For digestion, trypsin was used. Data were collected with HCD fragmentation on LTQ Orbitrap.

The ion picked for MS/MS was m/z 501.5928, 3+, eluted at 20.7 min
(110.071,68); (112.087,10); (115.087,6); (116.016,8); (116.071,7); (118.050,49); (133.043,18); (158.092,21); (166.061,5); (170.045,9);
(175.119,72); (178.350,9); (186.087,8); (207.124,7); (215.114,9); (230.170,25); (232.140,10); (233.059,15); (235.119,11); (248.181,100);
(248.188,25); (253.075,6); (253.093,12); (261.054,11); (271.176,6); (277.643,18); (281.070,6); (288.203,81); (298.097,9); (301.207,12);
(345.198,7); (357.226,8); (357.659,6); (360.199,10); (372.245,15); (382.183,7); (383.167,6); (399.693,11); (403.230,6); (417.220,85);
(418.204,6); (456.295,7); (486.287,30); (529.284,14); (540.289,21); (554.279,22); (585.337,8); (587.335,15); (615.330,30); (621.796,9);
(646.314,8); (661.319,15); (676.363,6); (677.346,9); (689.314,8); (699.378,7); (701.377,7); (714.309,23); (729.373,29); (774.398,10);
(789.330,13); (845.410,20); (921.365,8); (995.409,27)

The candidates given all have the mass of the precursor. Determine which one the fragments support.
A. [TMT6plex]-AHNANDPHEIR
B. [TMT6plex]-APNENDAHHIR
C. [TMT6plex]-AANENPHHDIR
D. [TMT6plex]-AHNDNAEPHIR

[TMT6plex]-AANENPHHDIR, option C.

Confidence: firm, 99%
Annotation: y_1 +R (175.12), y_2 +I (288.20), y_3 +D (403.23), y_4 +H (540.29), y_5 +H (677.35), y_6 +P (774.40), b_1 +[TMT6plex]-A (301.21), b_2 +A (372.25), b_3 +N (486.29), b_4 +E (615.33), b_5 +N (729.37), y_1-NH3 (158.09), y_2-NH3 (271.18), a_4 (587.34), a_5 (701.38), imm. H (110.07), imm. R-NH3 (112.09), intact tag (230.17)